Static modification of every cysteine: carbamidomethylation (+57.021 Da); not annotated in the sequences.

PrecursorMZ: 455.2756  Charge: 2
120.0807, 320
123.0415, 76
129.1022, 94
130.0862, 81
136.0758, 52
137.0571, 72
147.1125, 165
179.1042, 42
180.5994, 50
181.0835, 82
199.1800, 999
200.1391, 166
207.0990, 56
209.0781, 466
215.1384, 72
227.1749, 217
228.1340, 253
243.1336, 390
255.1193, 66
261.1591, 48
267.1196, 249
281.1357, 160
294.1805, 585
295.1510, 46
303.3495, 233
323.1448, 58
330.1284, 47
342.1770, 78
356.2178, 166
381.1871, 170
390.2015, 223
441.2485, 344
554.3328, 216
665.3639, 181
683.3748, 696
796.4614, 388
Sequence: LLELFFK
Assignment confidence: 99%
Modifications: none
Calculated mass: 908.5371 Da
Precursor mass error: -0.5 ppm
Backbone bonds with an ion: 6 of 6
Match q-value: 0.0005
Peak assignments: 199.1800 (a2), 683.3748 (y5), 294.1805 (y2), 243.1336 (int LE), 796.4614 (y6), 441.2485 (y3), 120.0807 (imm. F), 390.2015 (int ELF), 227.1749 (b2), 554.3328 (y4), 665.3639 (y5-H2O), 356.2178 (b3), 147.1125 (y1), 129.1022 (y1-H2O), 130.0862 (y1-NH3), 215.1384 (int LE-CO), 261.1591 (int LF)

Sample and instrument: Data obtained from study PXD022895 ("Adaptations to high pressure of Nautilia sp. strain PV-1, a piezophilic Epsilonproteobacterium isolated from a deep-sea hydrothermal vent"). The sample was prepared from Nautilia sp. PV-1. Experimental condition: strain: PV-1; material: cells; genome: NZ_CP026530. The proteins had been digested by trypsin. Analysis was carried out on Q Exactive HF.